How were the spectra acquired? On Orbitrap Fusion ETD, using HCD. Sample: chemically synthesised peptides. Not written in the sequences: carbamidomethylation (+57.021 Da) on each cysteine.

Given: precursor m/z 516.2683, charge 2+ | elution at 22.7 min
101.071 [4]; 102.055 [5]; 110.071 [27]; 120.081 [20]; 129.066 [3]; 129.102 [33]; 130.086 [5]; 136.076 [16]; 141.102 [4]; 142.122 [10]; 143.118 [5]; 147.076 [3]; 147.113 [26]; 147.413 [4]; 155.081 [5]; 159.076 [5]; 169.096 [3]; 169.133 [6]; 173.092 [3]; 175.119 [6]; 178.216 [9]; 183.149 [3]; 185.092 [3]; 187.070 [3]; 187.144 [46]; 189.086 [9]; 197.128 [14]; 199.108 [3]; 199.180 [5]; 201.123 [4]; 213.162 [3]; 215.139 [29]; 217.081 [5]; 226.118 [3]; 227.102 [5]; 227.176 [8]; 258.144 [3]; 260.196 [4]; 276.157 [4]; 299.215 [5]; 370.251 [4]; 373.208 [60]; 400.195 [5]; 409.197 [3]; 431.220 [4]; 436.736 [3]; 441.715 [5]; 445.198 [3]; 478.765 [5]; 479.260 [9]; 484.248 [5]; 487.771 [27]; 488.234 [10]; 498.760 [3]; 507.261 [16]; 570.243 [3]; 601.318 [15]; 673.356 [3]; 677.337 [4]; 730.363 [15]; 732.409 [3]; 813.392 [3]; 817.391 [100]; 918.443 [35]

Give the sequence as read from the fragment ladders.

The precursor ion at m/z 516.2683 carries charge 2+, so its neutral mass is 1030.522 Da.

y-ion ladder, read starting at the C-terminus, from H2O plus a proton (19.018):
y1 147.113: +128.095 = K
y2 276.157: +129.044 = E
y3 373.208: +97.051 = P
y4 488.234: +115.026 = D
y5 601.318: +113.084 = L/I
y6 730.363: +129.045 = E
y7 817.391: +87.028 = S
y8 918.443: +101.052 = T
From the final y ion to the whole peptide (MH+): 113.09 = L/I

The b series goes from the N-terminus, and its starting value is a proton (1.007):
b2 215.139: +214.132 = possibly L/I + T
b4 431.220: +216.081 = possibly D + T, or E + S

The sequence assigned to this spectrum is LTSELDPEK, and its computed mass is 1030.518 Da. The steps do not tell L from I, so the letters chosen there are not shown by the ladders.

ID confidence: 99%
Fragment annotation: 147.113 = y1; 276.157 = y2; 373.208 = y3; 488.234 = y4; 601.318 = y5; 730.363 = y6; 817.391 = y7; 409.197 = y7++; 918.443 = y8; 215.139 = b2; 431.220 = b4; 129.102 = y1-H2O; 130.086 = y1-NH3; 258.144 = y2-H2O; 400.195 = y7-H2O++; 197.128 = b2-H2O; 187.144 = a2; 507.261 = precursor-H2O++; 189.086 = int TS; 199.108 = int PE-CO; 217.081 = int SE; 227.102 = int PE; 445.198 = int SELD; 102.055 = Imm-E